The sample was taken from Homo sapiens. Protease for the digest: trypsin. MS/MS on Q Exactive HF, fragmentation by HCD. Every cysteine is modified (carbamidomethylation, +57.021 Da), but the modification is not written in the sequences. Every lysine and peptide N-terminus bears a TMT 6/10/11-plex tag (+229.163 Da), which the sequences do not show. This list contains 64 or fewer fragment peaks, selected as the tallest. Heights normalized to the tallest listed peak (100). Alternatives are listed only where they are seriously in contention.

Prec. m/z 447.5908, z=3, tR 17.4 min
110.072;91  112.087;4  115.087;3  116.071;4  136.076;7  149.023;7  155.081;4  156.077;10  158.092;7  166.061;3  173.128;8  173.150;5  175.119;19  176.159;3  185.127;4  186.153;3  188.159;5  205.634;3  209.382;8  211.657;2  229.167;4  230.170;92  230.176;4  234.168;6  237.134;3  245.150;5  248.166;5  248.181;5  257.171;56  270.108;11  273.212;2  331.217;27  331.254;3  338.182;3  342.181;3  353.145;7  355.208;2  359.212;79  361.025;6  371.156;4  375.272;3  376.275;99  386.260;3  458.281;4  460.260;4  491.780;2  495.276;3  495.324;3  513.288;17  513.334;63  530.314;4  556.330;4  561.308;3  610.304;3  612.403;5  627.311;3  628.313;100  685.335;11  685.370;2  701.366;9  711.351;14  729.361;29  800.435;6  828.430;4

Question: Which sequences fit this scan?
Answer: EPGDTVHK (prob. 0.99)

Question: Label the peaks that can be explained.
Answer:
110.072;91 [imm H]  112.087;4 [?]  115.087;3 [?]  116.071;4 [?]  136.076;7 [?]  149.023;7 [?]  155.081;4 [internal PG]  156.077;10 [?]  158.092;7 [?]  166.061;3 [?]  173.128;8 [?]  173.150;5 [?]  175.119;19 [?]  176.159;3 [?]  185.127;4 [?]  186.153;3 [?]  188.159;5 [?]  205.634;3 [?]  209.382;8 [?]  211.657;2 [?]  229.167;4 [?]  230.170;92 [intact tag]  230.176;4 [?]  234.168;6 [?]  237.134;3 [internal VH]  245.150;5 [?]  248.166;5 [?]  248.181;5 [?]  257.171;56 [y2++]  270.108;11 [internal PGD]  273.212;2 [?]  331.217;27 [a1]  331.254;3 [?]  338.182;3 [internal TVH]  342.181;3 [?]  353.145;7 [?]  355.208;2 [?]  359.212;79 [b1]  361.025;6 [?]  371.156;4 [internal PGDT]  375.272;3 [?]  376.275;99 [y1]  386.260;3 [?]  458.281;4 [?]  460.260;4 [?]  491.780;2 [y7++]  495.276;3 [b3-H2O]  495.324;3 [y2-H2O]  513.288;17 [b3]  513.334;63 [y2]  530.314;4 [?]  556.330;4 [?]  561.308;3 [?]  610.304;3 [b4-H2O]  612.403;5 [y3]  627.311;3 [?]  628.313;100 [b4]  685.335;11 [?]  685.370;2 [?]  701.366;9 [a5]  711.351;14 [b5-H2O]  729.361;29 [b5]  800.435;6 [a6]  828.430;4 [b6]

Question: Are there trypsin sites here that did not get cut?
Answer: Missed sites: 0.